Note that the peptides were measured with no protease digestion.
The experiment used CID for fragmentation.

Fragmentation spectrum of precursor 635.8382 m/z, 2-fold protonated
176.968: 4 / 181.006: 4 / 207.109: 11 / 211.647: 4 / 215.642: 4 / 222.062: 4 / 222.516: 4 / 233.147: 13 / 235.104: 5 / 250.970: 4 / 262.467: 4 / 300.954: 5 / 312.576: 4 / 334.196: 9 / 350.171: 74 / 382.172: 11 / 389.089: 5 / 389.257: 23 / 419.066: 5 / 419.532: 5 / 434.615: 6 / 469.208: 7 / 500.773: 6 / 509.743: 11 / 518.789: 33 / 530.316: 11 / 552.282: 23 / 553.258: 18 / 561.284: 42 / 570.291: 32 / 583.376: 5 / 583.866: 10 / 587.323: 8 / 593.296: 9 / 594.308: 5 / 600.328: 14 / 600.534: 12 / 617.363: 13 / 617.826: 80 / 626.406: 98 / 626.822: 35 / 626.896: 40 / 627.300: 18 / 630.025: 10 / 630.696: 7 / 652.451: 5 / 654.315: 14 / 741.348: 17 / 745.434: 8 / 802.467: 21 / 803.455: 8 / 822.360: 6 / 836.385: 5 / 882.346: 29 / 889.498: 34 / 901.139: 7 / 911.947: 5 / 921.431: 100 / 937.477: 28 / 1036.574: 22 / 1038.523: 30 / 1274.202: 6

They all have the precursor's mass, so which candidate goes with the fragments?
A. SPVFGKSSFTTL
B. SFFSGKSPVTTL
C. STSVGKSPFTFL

Candidate B, SFFSGKSPVTTL. Match counts for b and y ions: 5 for A, 17 for B and 1 for C.

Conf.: confident
Peak assignments:
y2+: 233.147
b2+: 235.104
y3+: 334.196
b3+: 382.172
b4+: 469.208
y10++: 518.789
y5+: 530.316
b11-H2O++: 561.284
b11++: 570.291
y6+: 617.363
p-H2O++: 626.822
b6+: 654.315
b7+: 741.348
y7+: 745.434
y8+: 802.467
y9+: 889.498
b9+: 937.477
y10+: 1036.574
b10+: 1038.523